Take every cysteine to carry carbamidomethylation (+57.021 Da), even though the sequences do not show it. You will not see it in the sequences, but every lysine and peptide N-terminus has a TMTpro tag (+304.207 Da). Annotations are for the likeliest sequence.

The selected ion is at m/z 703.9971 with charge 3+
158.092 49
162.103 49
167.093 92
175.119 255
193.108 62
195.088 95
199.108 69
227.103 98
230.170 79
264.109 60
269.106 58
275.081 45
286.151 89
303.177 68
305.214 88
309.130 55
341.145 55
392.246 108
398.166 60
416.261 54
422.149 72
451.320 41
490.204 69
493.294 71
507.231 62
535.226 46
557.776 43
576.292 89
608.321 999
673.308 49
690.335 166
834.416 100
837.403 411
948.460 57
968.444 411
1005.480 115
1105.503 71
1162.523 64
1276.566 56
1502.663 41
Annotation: 175.119 = y1, 303.177 = y2, 416.261 = y3, 576.292 = y4, 690.335 = y5, 837.403 = y6, 968.444 = y7, 1105.503 = y8, 1162.523 = y9, 1276.566 = y10, 1502.663 = y12, 392.246 = b1, 493.294 = b2, 608.321 = b3, 834.416 = b5, 948.460 = b6, 1005.480 = b7, 158.092 = y1-NH3, 286.151 = y2-NH3, 673.308 = y5-NH3, 167.093 = int. GH-CO, 195.088 = int. GH, 199.108 = int. PE-CO, 227.103 = int. PE, 269.106 = int. HM, 275.081 = int. NC, 309.130 = int. NGH, 341.145 = int. PEN, 398.166 = int. PENG, 422.149 = int. FNC, 535.226 = int. PENGH, 305.214 = tag ion
First choice: STDPENGHMFNCIQR (confident)
PTMs: only the fixed ones; Calculated mass: 2108.9692 Da; Precursor mass error: +0.1 ppm; Bond coverage: 13 of 14; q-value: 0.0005; Precursor neutral mass: 2108.969 Da; Order not shown by the fragments: P4-E5

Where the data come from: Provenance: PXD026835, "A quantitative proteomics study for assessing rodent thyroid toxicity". The origin of the sample is Rattus norvegicus. Sample conditions: strain: Wistar (RjHan:WI), male; material: liver; fraction: 2. The digesting enzyme was trypsin. The measurements used Q Exactive HF as the mass spectrometer and HCD for fragmentation.